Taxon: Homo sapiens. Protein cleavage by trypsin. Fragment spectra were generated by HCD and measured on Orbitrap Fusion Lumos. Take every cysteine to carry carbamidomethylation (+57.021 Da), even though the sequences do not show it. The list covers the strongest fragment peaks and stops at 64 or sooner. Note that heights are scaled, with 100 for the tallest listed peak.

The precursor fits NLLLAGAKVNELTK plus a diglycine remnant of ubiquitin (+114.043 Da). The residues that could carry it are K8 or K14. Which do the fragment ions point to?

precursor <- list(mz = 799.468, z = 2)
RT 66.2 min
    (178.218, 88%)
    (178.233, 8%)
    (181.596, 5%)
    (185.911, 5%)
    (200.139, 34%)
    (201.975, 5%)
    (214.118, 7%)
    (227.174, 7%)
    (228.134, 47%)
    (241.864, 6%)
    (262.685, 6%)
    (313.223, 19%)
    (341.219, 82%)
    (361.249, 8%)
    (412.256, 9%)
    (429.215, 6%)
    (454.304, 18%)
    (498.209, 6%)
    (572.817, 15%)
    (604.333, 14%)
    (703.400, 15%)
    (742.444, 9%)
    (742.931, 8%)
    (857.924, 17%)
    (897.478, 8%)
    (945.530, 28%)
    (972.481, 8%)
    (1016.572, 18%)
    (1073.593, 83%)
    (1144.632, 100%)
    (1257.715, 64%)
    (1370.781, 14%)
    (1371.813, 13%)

The residue carrying it is K8: NLLLAGAK[GG]VNELTK. Fits K8, not K14: y3 at 361.249 and y6 at 703.400.

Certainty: 99%
Labelled peaks:
mz,ion
361.249,y3
604.333,y5
703.400,y6
945.530,y7
1016.572,y8
1073.593,y9
1144.632,y10
572.817,y10(2+)
1257.715,y11
1370.781,y12
742.444,y13(2+)
228.134,b2
341.219,b3
454.304,b4
200.139,a2
313.223,a3
214.118,int. VN
227.174,int. LL